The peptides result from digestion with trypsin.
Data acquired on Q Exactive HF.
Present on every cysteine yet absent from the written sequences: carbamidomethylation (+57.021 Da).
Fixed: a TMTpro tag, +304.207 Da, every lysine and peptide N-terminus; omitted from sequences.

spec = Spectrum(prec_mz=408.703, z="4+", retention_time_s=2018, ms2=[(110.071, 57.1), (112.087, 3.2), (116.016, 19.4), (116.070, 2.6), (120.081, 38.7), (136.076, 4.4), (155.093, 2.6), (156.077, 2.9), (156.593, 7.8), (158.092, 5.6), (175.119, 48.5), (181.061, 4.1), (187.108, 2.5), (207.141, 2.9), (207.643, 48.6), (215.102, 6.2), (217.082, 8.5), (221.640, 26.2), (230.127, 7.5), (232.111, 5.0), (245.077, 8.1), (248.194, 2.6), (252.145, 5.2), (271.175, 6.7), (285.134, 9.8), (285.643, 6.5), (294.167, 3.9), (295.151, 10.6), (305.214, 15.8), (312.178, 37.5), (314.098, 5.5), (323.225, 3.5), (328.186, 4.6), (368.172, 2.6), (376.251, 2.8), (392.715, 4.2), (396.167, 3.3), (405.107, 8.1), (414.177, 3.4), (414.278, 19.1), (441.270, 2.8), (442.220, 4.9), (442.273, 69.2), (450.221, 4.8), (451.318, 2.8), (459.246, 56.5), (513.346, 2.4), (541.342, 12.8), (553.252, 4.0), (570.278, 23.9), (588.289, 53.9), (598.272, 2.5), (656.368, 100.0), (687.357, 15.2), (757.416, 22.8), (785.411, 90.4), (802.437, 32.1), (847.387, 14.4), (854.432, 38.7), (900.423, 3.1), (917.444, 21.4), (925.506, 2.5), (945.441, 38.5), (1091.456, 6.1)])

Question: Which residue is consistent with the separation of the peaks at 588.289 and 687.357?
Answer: Here the gap is 99.068, a match for valine (V) with its residue mass of 99.068.

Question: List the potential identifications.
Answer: HVDECVEFHR
Probability correct: 0.99

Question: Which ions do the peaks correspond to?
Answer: immonium H (110.071), immonium R-NH3 (112.087), immonium F (120.081), y2++ (156.593), y1-NH3 (158.092), y1 (175.119), internal VD-CO (187.108), internal VD (215.102), internal DE-CO (217.082), b1++ (221.640), y3++ (230.127), internal DE (245.077), b2++ (271.175), internal FH (285.134), y4-H2O++ (285.643), y2-H2O (294.167), y2-NH3 (295.151), tag ion (305.214), y2 (312.178), internal EFH-H2O (396.167), internal DEC (405.107), internal EFH (414.177), a1 (414.278), y3-NH3 (442.220), b1 (442.273), y3 (459.246), a2 (513.346), b2 (541.342), y4-H2O (570.278), y4 (588.289), b3 (656.368), y5 (687.357), a4 (757.416), b4 (785.411), y6 (847.387), a5 (917.444), b5 (945.441), y8 (1091.456)

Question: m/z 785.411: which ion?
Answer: m/z 785.411, ion b4, the first 4 residues (HVDE), charge 1+.

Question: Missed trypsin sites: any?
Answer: Zero.